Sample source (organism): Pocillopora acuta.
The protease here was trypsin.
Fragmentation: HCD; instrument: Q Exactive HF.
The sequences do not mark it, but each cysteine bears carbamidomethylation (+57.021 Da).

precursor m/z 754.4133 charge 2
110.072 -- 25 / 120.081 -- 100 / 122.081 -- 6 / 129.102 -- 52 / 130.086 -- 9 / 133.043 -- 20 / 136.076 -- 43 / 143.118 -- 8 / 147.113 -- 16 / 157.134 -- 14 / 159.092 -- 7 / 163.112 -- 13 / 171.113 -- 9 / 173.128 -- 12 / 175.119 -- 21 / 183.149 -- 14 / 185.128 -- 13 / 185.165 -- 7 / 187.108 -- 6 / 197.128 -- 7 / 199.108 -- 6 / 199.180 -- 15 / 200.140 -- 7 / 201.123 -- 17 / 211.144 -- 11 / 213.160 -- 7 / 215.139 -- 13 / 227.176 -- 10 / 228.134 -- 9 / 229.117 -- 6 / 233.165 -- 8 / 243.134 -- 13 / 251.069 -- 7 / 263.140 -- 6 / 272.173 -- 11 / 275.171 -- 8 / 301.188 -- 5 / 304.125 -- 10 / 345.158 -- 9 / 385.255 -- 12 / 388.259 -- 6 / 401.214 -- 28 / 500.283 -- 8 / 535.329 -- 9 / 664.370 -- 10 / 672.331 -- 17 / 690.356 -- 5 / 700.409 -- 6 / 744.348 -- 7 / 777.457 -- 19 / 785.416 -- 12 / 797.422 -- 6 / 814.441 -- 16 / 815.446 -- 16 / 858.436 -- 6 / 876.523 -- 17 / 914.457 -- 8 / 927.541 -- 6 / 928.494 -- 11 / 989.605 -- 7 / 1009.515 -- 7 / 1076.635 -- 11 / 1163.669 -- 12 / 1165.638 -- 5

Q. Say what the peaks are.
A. imm F 120.081; y1-H2O 129.102; y1-NH3 130.086; imm C(cam) 133.043; y1 147.113; a2 157.134; b2 185.128; y2-H2O 200.140; y2-NH3 201.123; y3 275.171; b3 345.158; y4 388.259; y5 535.329; y6 664.370; y7 777.457; y8 876.523; y9 989.605; y10 1076.635; y11 1163.669

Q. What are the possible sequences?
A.
* LACSSLVLEFLGAK [firm]

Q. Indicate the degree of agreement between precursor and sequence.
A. Calculated m/z: 754.4131; error: +0.3 ppm.